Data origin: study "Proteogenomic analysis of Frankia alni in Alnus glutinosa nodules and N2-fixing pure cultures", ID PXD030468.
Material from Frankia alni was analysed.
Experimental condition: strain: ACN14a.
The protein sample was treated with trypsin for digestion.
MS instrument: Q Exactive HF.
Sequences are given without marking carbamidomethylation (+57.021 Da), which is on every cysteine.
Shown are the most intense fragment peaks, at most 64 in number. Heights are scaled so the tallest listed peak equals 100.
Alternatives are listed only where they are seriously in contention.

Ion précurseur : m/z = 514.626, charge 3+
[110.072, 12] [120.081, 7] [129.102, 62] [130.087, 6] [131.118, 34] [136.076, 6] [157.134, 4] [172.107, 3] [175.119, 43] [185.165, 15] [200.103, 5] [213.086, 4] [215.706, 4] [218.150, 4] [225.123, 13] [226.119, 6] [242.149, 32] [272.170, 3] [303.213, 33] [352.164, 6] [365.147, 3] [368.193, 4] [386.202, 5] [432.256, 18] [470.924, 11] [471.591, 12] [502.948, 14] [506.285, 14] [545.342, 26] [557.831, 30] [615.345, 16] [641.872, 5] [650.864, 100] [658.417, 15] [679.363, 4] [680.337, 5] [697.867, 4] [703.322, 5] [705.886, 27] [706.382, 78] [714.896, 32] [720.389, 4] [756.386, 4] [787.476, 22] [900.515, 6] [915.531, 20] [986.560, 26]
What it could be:
1) IQADKAQEILEKR 0.99
PTMs: none; Formula: C66H116N20O22; Theoretical neutral mass: 1540.8573 Da; Explained intensity: 67%; Backbone bonds with an ion: 12 of 12; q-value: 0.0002; Source protein: Uncharacterized protein (FRAAL6767, Q0RAZ8); Protein positions: 140-152; Measured neutral mass: 1540.856 Da; Order not fixed by the main ion series: none
Peak assignments:
[110.072, 12](unknown) [120.081, 7](unknown) [129.102, 62](unknown) [130.087, 6](unknown) [131.118, 34](unknown) [136.076, 6](unknown) [157.134, 4](unknown) [172.107, 3](QA-CO internal) [175.119, 43](y1+) [185.165, 15](unknown) [200.103, 5](QA internal) [213.086, 4](unknown) [215.706, 4](unknown) [218.150, 4](unknown) [225.123, 13](b2-NH3+) [226.119, 6](unknown) [242.149, 32](b2+) [272.170, 3](unknown) [303.213, 33](y2+) [352.164, 6](unknown) [365.147, 3](unknown) [368.193, 4](unknown) [386.202, 5](ADKA internal) [432.256, 18](y3+) [470.924, 11](unknown) [471.591, 12](unknown) [502.948, 14](unknown) [506.285, 14](unknown) [545.342, 26](y4+) [557.831, 30](y9++) [615.345, 16](y10++) [641.872, 5](unknown) [650.864, 100](y11++) [658.417, 15](y5+) [679.363, 4](unknown) [680.337, 5](unknown) [697.867, 4](unknown) [703.322, 5](unknown) [705.886, 27](y12-H2O++) [706.382, 78](y12-NH3++) [714.896, 32](y12++) [720.389, 4](unknown) [756.386, 4](unknown) [787.476, 22](y6+) [900.515, 6](unknown) [915.531, 20](y7+) [986.560, 26](y8+)